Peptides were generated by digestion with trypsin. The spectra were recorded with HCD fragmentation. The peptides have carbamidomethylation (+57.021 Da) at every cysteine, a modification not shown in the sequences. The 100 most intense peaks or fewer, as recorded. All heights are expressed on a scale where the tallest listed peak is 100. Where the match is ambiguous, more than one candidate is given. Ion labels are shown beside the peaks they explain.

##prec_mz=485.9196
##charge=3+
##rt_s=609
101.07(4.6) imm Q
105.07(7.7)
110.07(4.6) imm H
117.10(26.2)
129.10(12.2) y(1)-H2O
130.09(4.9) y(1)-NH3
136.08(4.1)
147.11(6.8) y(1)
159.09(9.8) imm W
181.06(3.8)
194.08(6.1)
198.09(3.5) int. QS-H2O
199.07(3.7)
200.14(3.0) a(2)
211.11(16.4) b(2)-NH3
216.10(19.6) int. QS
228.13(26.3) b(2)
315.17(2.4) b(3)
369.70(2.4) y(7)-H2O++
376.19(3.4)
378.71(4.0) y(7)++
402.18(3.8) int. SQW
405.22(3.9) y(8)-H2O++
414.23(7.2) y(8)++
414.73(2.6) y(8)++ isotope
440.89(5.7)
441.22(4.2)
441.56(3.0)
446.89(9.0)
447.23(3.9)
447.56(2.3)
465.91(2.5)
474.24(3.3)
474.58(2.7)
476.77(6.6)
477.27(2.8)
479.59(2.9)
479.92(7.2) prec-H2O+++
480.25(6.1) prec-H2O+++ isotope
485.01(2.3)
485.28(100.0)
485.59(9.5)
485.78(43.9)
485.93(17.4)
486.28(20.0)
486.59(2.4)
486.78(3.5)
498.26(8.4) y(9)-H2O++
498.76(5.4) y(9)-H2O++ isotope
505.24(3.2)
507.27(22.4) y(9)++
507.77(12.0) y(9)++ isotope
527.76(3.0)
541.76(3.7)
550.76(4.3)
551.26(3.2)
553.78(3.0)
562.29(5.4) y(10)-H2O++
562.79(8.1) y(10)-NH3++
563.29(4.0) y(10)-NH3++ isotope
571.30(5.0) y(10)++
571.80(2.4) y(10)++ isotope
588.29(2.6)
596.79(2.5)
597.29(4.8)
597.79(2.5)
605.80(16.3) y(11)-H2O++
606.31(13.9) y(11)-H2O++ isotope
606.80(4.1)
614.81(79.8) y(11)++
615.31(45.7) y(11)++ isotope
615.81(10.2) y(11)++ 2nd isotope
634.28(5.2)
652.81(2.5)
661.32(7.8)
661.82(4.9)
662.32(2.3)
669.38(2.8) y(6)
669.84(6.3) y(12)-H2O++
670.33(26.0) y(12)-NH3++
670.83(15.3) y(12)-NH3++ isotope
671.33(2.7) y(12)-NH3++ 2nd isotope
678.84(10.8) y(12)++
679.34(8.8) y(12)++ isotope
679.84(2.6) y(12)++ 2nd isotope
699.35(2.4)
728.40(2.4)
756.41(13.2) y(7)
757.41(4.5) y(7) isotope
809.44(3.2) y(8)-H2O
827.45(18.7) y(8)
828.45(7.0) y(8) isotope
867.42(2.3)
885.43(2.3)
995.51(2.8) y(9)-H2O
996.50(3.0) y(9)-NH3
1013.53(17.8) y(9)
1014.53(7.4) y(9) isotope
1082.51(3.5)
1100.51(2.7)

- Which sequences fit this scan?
  VQSQWASTR[Methyl]GGHK (confident, 99%)

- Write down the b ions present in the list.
  b2 and b3.

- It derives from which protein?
  TERF1-interacting nuclear factor 2 (TINF2, Q9BSI4), residues 268 to 280.

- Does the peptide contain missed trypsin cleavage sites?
  No missed cleavages.

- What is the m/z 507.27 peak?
  Ion: y(9)++. m/z: 507.27. Corresponds to the last 9 residues (WASTRGGHK), charge 2+.